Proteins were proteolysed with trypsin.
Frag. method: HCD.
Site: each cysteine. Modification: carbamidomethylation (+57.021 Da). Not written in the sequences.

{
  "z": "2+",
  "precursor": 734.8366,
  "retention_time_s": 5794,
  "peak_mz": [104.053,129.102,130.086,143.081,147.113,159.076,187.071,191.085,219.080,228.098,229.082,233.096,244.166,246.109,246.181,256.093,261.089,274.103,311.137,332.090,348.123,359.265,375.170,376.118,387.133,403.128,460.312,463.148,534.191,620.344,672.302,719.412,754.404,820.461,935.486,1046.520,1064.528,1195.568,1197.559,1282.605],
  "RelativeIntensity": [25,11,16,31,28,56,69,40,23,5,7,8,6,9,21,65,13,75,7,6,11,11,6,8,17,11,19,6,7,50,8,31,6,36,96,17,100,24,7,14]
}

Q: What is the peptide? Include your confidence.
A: DASMEDTVCTIVK
Probability: 0.99
Also possible: -

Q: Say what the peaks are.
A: y1 = 147.113, y2 = 246.181, y3 = 359.265, y4 = 460.312, y5 = 620.344, y6 = 719.412, y7 = 820.461, y8 = 935.486, y9 = 1064.528, y10 = 1195.568, y11 = 1282.605, b2 = 187.071, b3 = 274.103, b5 = 534.191, y1-H2O = 129.102, y1-NH3 = 130.086, y9-H2O = 1046.520, b3-H2O = 256.093, b4-H2O = 387.133, a2 = 159.076, a3 = 246.109, int(SM-CO) = 191.085, int(SM) = 219.080, int(ME-CO) = 233.096, int(ME) = 261.089, int(SME) = 348.123, int(CTI) = 375.170, int(MED) = 376.118, int(SMED) = 463.148, imm. M = 104.053

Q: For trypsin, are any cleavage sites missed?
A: Missed cleavages: none.

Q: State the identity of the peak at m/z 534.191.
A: m/z 534.191, ion b5, the first 5 residues (DASME), charge 1+.

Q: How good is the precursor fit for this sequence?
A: The m/z should be 734.8365 in theory, so the error is +0.1 ppm.

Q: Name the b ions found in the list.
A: b2, b3 and b5.